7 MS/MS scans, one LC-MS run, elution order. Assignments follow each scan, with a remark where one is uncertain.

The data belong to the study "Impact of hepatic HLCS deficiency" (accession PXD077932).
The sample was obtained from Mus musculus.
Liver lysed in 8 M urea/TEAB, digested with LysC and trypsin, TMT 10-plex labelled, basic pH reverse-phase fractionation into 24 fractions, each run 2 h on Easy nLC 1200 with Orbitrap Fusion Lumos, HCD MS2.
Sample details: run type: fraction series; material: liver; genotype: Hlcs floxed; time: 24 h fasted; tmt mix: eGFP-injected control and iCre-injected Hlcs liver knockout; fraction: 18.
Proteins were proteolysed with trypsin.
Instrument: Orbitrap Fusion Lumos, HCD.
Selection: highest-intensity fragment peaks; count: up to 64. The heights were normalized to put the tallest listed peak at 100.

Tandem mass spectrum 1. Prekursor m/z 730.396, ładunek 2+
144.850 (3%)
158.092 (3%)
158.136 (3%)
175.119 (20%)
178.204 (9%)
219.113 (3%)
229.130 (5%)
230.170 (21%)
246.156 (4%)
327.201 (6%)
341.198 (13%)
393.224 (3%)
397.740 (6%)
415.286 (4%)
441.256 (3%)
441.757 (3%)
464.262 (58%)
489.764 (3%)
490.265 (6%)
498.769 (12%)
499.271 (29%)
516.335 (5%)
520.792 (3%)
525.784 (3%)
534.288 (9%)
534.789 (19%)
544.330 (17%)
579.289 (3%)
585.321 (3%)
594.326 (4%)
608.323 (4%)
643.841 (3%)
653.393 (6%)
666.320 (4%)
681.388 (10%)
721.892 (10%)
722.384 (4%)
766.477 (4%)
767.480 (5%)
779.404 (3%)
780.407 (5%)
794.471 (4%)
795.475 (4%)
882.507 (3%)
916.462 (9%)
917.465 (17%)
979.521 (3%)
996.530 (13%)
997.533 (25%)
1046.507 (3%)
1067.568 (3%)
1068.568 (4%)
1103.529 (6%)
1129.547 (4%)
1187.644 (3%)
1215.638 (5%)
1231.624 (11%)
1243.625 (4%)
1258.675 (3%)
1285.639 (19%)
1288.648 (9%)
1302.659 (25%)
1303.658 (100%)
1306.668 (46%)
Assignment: (tmt)-KGEHLSDAFAR (fairly confident)
Mods: a TMT 6/10/11-plex tag on the N-terminus
Chemical formula: C61[13C]4H103N18[15N]O19
Ions assigned:
144.850 (3%) "?"
158.092 (3%) "y1-NH3"
158.136 (3%) "?"
175.119 (20%) "y1"
178.204 (9%) "?"
219.113 (3%) "?"
229.130 (5%) "y2-NH3"
230.170 (21%) "intact tag"
246.156 (4%) "y2"
327.201 (6%) "?"
341.198 (13%) "?"
393.224 (3%) "y3"
397.740 (6%) "b5++"
415.286 (4%) "b2"
441.256 (3%) "b6++"
441.757 (3%) "?"
464.262 (58%) "y4"
489.764 (3%) "b7-H2O++"
490.265 (6%) "?"
498.769 (12%) "b7++"
499.271 (29%) "?"
516.335 (5%) "a3"
520.792 (3%) "?"
525.784 (3%) "?"
534.288 (9%) "b8++"
534.789 (19%) "?"
544.330 (17%) "b3"
579.289 (3%) "y5"
585.321 (3%) "?"
594.326 (4%) "?"
608.323 (4%) "?"
643.841 (3%) "?"
653.393 (6%) "a4"
666.320 (4%) "y6"
681.388 (10%) "b4"
721.892 (10%) "?"
722.384 (4%) "?"
766.477 (4%) "a5"
767.480 (5%) "?"
779.404 (3%) "y7"
780.407 (5%) "?"
794.471 (4%) "b5"
795.475 (4%) "?"
882.507 (3%) "?"
916.462 (9%) "y8"
917.465 (17%) "?"
979.521 (3%) "?"
996.530 (13%) "b7"
997.533 (25%) "?"
1046.507 (3%) "?"
1067.568 (3%) "b8"
1068.568 (4%) "?"
1103.529 (6%) "?"
1129.547 (4%) "?"
1187.644 (3%) "?"
1215.638 (5%) "?"
1231.624 (11%) "?"
1243.625 (4%) "?"
1258.675 (3%) "?"
1285.639 (19%) "?"
1288.648 (9%) "?"
1302.659 (25%) "?"
1303.658 (100%) "?"
1306.668 (46%) "?"

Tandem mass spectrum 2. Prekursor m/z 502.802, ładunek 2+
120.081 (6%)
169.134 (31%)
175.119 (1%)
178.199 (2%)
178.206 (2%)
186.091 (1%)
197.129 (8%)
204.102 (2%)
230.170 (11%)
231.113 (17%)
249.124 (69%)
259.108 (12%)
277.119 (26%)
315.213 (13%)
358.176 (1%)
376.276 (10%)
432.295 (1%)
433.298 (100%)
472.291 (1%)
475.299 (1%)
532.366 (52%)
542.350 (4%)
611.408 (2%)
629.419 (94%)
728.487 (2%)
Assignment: EFVPVGK(tmt) (confident)
Mods: a TMT 6/10/11-plex tag on K7
Chemical formula: C45[13C]4H78N9[15N]O12
Ions assigned:
120.081 (6%) "F immonium"
169.134 (31%) "int. VP-CO"
175.119 (1%) "?"
178.199 (2%) "?"
178.206 (2%) "?"
186.091 (1%) "?"
197.129 (8%) "int. VP"
204.102 (2%) "?"
230.170 (11%) "intact tag"
231.113 (17%) "?"
249.124 (69%) "a2"
259.108 (12%) "b2-H2O"
277.119 (26%) "b2"
315.213 (13%) "y4++"
358.176 (1%) "b3-H2O"
376.276 (10%) "y1"
432.295 (1%) "?"
433.298 (100%) "y2"
472.291 (1%) "?"
475.299 (1%) "?"
532.366 (52%) "y3"
542.350 (4%) "?"
611.408 (2%) "y4-H2O"
629.419 (94%) "y4"
728.487 (2%) "y5"

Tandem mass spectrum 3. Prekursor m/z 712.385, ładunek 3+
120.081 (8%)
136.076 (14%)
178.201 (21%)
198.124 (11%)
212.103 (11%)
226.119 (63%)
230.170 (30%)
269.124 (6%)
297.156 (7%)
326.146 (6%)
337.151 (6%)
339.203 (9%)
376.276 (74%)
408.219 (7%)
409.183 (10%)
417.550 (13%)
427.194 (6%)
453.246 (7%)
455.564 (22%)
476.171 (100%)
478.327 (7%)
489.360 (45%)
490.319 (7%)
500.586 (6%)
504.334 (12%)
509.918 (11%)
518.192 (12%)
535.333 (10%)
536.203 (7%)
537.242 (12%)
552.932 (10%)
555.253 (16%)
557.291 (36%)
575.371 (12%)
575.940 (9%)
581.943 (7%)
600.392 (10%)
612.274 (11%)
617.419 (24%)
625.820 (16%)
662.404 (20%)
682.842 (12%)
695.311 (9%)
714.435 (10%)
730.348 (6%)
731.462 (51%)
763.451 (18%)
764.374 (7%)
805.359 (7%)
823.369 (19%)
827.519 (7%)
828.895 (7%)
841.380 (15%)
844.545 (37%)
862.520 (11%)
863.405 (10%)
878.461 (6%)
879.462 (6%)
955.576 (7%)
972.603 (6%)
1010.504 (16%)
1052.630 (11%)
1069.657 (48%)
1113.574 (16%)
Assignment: ASAGPGGGGTQPQPQLNQLK(tmt) (confident)
Mods: a TMT 6/10/11-plex tag on K20
Chemical formula: C88[13C]4H152N27[15N]O30
Ions assigned:
120.081 (8%) "?"
136.076 (14%) "?"
178.201 (21%) "?"
198.124 (11%) "int. QP-CO"
212.103 (11%) "b3-H2O"
226.119 (63%) "int. QP"
230.170 (30%) "intact tag"
269.124 (6%) "b4-H2O"
297.156 (7%) "?"
326.146 (6%) "int. PGGGG"
337.151 (6%) "?"
339.203 (9%) "int. PQL"
376.276 (74%) "y1"
408.219 (7%) "?"
409.183 (10%) "?"
417.550 (13%) "?"
427.194 (6%) "int. PGGGGT"
453.246 (7%) "int. PQLN"
455.564 (22%) "?"
476.171 (100%) "?"
478.327 (7%) "?"
489.360 (45%) "y2"
490.319 (7%) "?"
500.586 (6%) "?"
504.334 (12%) "?"
509.918 (11%) "?"
518.192 (12%) "?"
535.333 (10%) "y7++"
536.203 (7%) "?"
537.242 (12%) "b8-H2O"
552.932 (10%) "?"
555.253 (16%) "b8"
557.291 (36%) "?"
575.371 (12%) "?"
575.940 (9%) "?"
581.943 (7%) "?"
600.392 (10%) "y3-NH3"
612.274 (11%) "b9"
617.419 (24%) "y3"
625.820 (16%) "?"
662.404 (20%) "?"
682.842 (12%) "?"
695.311 (9%) "b10-H2O"
714.435 (10%) "y4-NH3"
730.348 (6%) "?"
731.462 (51%) "y4"
763.451 (18%) "?"
764.374 (7%) "?"
805.359 (7%) "?"
823.369 (19%) "b11-H2O"
827.519 (7%) "y5-NH3"
828.895 (7%) "?"
841.380 (15%) "b11"
844.545 (37%) "y5"
862.520 (11%) "?"
863.405 (10%) "?"
878.461 (6%) "?"
879.462 (6%) "?"
955.576 (7%) "y6-NH3"
972.603 (6%) "y6"
1010.504 (16%) "?"
1052.630 (11%) "y7-NH3"
1069.657 (48%) "y7"
1113.574 (16%) "?"

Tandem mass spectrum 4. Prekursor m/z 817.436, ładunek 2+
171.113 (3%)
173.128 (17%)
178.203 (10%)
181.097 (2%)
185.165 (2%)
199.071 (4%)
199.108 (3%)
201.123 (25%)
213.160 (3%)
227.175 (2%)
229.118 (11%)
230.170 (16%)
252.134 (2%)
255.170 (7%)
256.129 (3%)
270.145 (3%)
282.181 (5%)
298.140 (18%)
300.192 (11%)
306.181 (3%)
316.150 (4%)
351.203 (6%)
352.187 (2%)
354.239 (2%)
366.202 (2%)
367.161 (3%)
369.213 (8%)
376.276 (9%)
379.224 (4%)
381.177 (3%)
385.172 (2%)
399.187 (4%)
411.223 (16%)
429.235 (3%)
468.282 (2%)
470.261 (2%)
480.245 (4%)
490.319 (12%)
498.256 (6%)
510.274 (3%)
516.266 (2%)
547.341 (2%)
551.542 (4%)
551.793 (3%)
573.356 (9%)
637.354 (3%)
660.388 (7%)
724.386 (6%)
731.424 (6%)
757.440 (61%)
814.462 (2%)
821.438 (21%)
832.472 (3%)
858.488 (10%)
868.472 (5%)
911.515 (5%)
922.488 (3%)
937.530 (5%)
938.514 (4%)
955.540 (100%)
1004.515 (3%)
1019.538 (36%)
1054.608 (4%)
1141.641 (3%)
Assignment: SLVESVPTPSM(ox)NK(tmt) (confident)
Mods: oxidation on M11 and a TMT 6/10/11-plex tag on K13
Chemical formula: C67[13C]4H121N16[15N]O24S
Ions assigned:
171.113 (3%) "?"
173.128 (17%) "a2"
178.203 (10%) "?"
181.097 (2%) "?"
185.165 (2%) "?"
199.071 (4%) "?"
199.108 (3%) "?"
201.123 (25%) "b2"
213.160 (3%) "?"
227.175 (2%) "?"
229.118 (11%) "?"
230.170 (16%) "intact tag"
252.134 (2%) "?"
255.170 (7%) "?"
256.129 (3%) "?"
270.145 (3%) "?"
282.181 (5%) "b3-H2O"
298.140 (18%) "int. VES-H2O"
300.192 (11%) "b3"
306.181 (3%) "?"
316.150 (4%) "int. VES"
351.203 (6%) "?"
352.187 (2%) "?"
354.239 (2%) "?"
366.202 (2%) "?"
367.161 (3%) "?"
369.213 (8%) "?"
376.276 (9%) "y1"
379.224 (4%) "?"
381.177 (3%) "?"
385.172 (2%) "?"
399.187 (4%) "?"
411.223 (16%) "b4-H2O"
429.235 (3%) "b4"
468.282 (2%) "?"
470.261 (2%) "?"
480.245 (4%) "?"
490.319 (12%) "y2"
498.256 (6%) "b5-H2O"
510.274 (3%) "y7++"
516.266 (2%) "b5"
547.341 (2%) "?"
551.542 (4%) "?"
551.793 (3%) "?"
573.356 (9%) "y3-CH4SO"
637.354 (3%) "y3"
660.388 (7%) "y4-CH4SO"
724.386 (6%) "y4"
731.424 (6%) "?"
757.440 (61%) "y5-CH4SO"
814.462 (2%) "?"
821.438 (21%) "y5"
832.472 (3%) "?"
858.488 (10%) "y6-CH4SO"
868.472 (5%) "?"
911.515 (5%) "?"
922.488 (3%) "y6"
937.530 (5%) "?"
938.514 (4%) "?"
955.540 (100%) "y7-CH4SO"
1004.515 (3%) "?"
1019.538 (36%) "y7"
1054.608 (4%) "y8-CH4SO"
1141.641 (3%) "y9-CH4SO"

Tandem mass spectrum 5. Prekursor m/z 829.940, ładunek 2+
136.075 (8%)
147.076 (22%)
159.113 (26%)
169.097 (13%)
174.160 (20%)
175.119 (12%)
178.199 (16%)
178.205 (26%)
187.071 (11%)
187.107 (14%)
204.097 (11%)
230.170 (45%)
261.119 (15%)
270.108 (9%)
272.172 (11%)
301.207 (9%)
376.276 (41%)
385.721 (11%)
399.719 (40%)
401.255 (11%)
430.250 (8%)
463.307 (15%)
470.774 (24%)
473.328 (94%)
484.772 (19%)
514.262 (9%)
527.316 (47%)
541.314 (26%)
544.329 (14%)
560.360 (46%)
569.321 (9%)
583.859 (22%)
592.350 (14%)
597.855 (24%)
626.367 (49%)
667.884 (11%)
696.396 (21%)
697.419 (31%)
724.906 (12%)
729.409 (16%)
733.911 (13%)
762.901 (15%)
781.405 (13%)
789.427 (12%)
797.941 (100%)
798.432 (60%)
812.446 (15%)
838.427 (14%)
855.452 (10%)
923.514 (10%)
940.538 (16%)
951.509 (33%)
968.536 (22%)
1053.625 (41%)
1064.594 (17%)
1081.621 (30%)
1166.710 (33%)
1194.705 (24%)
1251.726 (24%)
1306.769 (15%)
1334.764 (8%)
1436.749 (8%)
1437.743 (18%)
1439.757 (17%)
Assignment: (tmt)-AERPDGLILGM(ox)GGQ (confident)
Mods: a TMT 6/10/11-plex tag on the N-terminus and oxidation on M11
Chemical formula: C67[13C]4H120N19[15N]O23S
Peptide ends: one end was not made by the enzyme
Ions assigned:
136.075 (8%) "?"
147.076 (22%) "y1"
159.113 (26%) "?"
169.097 (13%) "?"
174.160 (20%) "?"
175.119 (12%) "?"
178.199 (16%) "?"
178.205 (26%) "?"
187.071 (11%) "y2-NH3"
187.107 (14%) "?"
204.097 (11%) "y2"
230.170 (45%) "intact tag"
261.119 (15%) "y3"
270.108 (9%) "int. PDG"
272.172 (11%) "?"
301.207 (9%) "b1"
376.276 (41%) "?"
385.721 (11%) "?"
399.719 (40%) "?"
401.255 (11%) "?"
430.250 (8%) "b2"
463.307 (15%) "?"
470.774 (24%) "?"
473.328 (94%) "?"
484.772 (19%) "b7++"
514.262 (9%) "y6-CH4SO"
527.316 (47%) "?"
541.314 (26%) "b8++"
544.329 (14%) "?"
560.360 (46%) "?"
569.321 (9%) "b3-NH3"
583.859 (22%) "?"
592.350 (14%) "?"
597.855 (24%) "b9++"
626.367 (49%) "b10++"
667.884 (11%) "?"
696.396 (21%) "?"
697.419 (31%) "?"
724.906 (12%) "?"
729.409 (16%) "?"
733.911 (13%) "?"
762.901 (15%) "?"
781.405 (13%) "b5-NH3"
789.427 (12%) "?"
797.941 (100%) "p-CH4SO++"
798.432 (60%) "b5"
812.446 (15%) "?"
838.427 (14%) "b6-NH3"
855.452 (10%) "b6"
923.514 (10%) "?"
940.538 (16%) "a7"
951.509 (33%) "b7-NH3"
968.536 (22%) "b7"
1053.625 (41%) "a8"
1064.594 (17%) "b8-NH3"
1081.621 (30%) "b8"
1166.710 (33%) "a9"
1194.705 (24%) "b9"
1251.726 (24%) "b10"
1306.769 (15%) "?"
1334.764 (8%) "b11-CH4SO"
1436.749 (8%) "?"
1437.743 (18%) "?"
1439.757 (17%) "?"

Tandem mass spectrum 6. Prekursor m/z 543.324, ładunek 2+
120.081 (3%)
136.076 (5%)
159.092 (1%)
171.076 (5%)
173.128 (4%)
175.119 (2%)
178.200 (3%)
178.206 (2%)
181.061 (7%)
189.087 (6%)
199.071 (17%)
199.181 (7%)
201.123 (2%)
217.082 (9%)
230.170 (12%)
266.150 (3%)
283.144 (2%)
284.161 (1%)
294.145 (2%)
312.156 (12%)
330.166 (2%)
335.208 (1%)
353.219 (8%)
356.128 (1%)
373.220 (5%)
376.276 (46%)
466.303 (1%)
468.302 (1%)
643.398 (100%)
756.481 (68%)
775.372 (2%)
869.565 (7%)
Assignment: none found

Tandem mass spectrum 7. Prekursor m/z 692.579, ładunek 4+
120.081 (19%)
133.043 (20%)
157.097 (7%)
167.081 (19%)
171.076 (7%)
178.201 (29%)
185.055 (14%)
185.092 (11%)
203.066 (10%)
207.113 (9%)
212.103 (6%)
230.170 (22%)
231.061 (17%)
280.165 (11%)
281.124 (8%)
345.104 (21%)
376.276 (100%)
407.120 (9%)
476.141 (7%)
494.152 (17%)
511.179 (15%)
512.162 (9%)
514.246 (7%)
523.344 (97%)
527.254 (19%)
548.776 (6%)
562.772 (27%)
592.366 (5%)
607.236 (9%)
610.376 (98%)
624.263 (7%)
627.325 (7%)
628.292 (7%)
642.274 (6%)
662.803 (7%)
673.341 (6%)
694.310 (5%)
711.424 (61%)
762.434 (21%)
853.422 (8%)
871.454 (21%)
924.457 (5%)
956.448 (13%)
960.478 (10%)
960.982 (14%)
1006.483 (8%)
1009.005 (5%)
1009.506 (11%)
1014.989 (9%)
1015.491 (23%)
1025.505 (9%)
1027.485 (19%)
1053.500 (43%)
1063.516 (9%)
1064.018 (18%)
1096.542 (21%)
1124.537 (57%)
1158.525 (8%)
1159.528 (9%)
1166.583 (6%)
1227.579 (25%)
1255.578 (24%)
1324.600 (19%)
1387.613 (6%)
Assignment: DDNPSLPPFERPEAEAMC(cam)TSFK(tmt) (fairly confident)
Mods: carbamidomethylation on C18 and a TMT 6/10/11-plex tag on K22
Chemical formula: C117[13C]4H184N29[15N]O40S2
Ions assigned:
120.081 (19%) "F immonium"
133.043 (20%) "C(cam) immonium"
157.097 (7%) "int. PS-CO"
167.081 (19%) "int. PS-H2O"
171.076 (7%) "?"
178.201 (29%) "?"
185.055 (14%) "?"
185.092 (11%) "int. PS"
203.066 (10%) "a2"
207.113 (9%) "?"
212.103 (6%) "int. NP"
230.170 (22%) "intact tag"
231.061 (17%) "b2"
280.165 (11%) "?"
281.124 (8%) "?"
345.104 (21%) "b3"
376.276 (100%) "y1"
407.120 (9%) "?"
476.141 (7%) "?"
494.152 (17%) "?"
511.179 (15%) "b5-H2O"
512.162 (9%) "b5-NH3"
514.246 (7%) "?"
523.344 (97%) "y2"
527.254 (19%) "?"
548.776 (6%) "?"
562.772 (27%) "?"
592.366 (5%) "y3-H2O"
607.236 (9%) "?"
610.376 (98%) "y3"
624.263 (7%) "b6-H2O"
627.325 (7%) "int. PPFER"
628.292 (7%) "?"
642.274 (6%) "b6"
662.803 (7%) "?"
673.341 (6%) "?"
694.310 (5%) "?"
711.424 (61%) "y4"
762.434 (21%) "?"
853.422 (8%) "?"
871.454 (21%) "y5"
924.457 (5%) "?"
956.448 (13%) "?"
960.478 (10%) "?"
960.982 (14%) "?"
1006.483 (8%) "y15-NH3++"
1009.005 (5%) "?"
1009.506 (11%) "?"
1014.989 (9%) "y15++"
1015.491 (23%) "?"
1025.505 (9%) "?"
1027.485 (19%) "?"
1053.500 (43%) "?"
1063.516 (9%) "y16++"
1064.018 (18%) "y16++ isotope"
1096.542 (21%) "?"
1124.537 (57%) "?"
1158.525 (8%) "?"
1159.528 (9%) "?"
1166.583 (6%) "?"
1227.579 (25%) "?"
1255.578 (24%) "?"
1324.600 (19%) "?"
1387.613 (6%) "?"